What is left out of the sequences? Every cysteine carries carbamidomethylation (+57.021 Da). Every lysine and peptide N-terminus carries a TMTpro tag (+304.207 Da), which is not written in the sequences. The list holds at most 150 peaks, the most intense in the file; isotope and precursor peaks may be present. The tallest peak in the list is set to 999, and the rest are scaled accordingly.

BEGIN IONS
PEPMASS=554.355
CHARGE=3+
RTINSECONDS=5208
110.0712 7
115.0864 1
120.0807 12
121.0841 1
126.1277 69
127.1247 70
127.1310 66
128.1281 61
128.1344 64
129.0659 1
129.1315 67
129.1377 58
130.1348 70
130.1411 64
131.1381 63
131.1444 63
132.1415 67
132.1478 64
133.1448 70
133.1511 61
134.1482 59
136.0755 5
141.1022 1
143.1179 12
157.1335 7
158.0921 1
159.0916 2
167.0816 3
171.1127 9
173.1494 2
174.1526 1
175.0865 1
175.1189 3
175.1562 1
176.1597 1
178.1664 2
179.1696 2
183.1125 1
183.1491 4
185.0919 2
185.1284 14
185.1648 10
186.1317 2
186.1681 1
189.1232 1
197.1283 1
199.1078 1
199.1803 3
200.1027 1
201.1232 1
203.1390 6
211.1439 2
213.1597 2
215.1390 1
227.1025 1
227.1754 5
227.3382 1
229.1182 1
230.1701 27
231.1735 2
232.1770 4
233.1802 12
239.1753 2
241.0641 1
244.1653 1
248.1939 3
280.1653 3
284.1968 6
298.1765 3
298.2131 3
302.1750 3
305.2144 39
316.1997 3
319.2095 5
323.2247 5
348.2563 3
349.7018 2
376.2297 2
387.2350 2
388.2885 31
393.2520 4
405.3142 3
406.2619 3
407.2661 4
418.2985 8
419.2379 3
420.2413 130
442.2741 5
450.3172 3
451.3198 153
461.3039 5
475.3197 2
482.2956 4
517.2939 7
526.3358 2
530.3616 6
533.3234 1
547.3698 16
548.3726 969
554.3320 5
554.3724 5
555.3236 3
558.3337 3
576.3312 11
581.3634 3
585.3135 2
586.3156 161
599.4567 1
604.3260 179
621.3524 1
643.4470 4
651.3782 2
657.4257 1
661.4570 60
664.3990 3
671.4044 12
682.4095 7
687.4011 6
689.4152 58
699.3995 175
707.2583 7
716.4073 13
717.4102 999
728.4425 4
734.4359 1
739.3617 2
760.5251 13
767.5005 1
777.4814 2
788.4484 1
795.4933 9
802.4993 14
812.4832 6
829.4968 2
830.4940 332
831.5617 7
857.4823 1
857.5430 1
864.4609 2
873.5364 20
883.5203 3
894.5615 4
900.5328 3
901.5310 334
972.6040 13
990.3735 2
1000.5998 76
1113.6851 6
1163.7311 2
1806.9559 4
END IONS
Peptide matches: {"DPSLLAVIPK": 0.99}
PTMs: only the fixed ones
Formula: C65[13C]14H135N13[15N]4O20
Calculated monoisotopic mass: 1660.0420 Da
Explained intensity: 93%
Cleavages seen: 9 of 9
Observed mass: 1660.043 Da
Peaks accounted for: b(4) at 717.41 | y(2) at 548.37 | b(6) at 901.53 | b(5) at 830.49 | b(3) at 604.33 | b(4)-H2O at 699.40 | b(3)-H2O at 586.32 | y(1) at 451.32 | b(1) at 420.24 | b(7) at 1000.60 | tag reporter at 127.12 | tag reporter at 130.13 | tag reporter at 133.14 | tag reporter at 126.13 | tag reporter at 132.14 | tag reporter at 129.13 | tag reporter at 127.13 | tag reporter at 130.14 | tag reporter at 132.15 | tag reporter at 128.13 | tag reporter at 131.14 | tag reporter at 131.14 | tag reporter at 128.13 | tag reporter at 133.15 | y(3) at 661.46 | tag reporter at 134.15 | a(4) at 689.42 | tag reporter at 129.14 | tag ion at 305.21 | a(6) at 873.54 | a(5) at 802.50 | internal LA at 185.13 | y(4) at 760.53 | a(7) at 972.60 | internal AV-CO at 143.12 | a(3) at 576.33 | internal VI-CO at 185.16 | internal AV at 171.11 | internal LA-CO at 157.13 | y(5) at 831.56 | b(2) at 517.29 | y(2)-H2O at 530.36 | internal LAV at 284.20 | b(8) at 1113.69 | b(5)-H2O at 812.48 | internal LL at 227.18 | y(3)-H2O at 643.45 | internal PSLLA at 482.30 | internal IP-CO at 183.15 | internal LL-CO at 199.18 | internal PSLLAV at 581.36 | internal PSL-H2O at 280.17 | b(6)-H2O at 883.52 | internal LLA at 298.21 | internal PS-H2O at 167.08 | internal PSL at 298.18 | internal VI at 213.16 | internal PS at 185.09 | internal IP at 211.14 | internal LA M+1 at 186.13 | internal VI-CO M+1 at 186.17 | internal SL at 201.12 | internal SL-H2O at 183.11

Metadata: This sample is of Rattus norvegicus origin. Sample conditions: material: hippocampus; time: young adult (8 weeks old at start); tmt mix: ethanol gavage and water gavage rats; fraction: 13. The proteins were cleaved with trypsin. Note that the instrument was Q Exactive HF.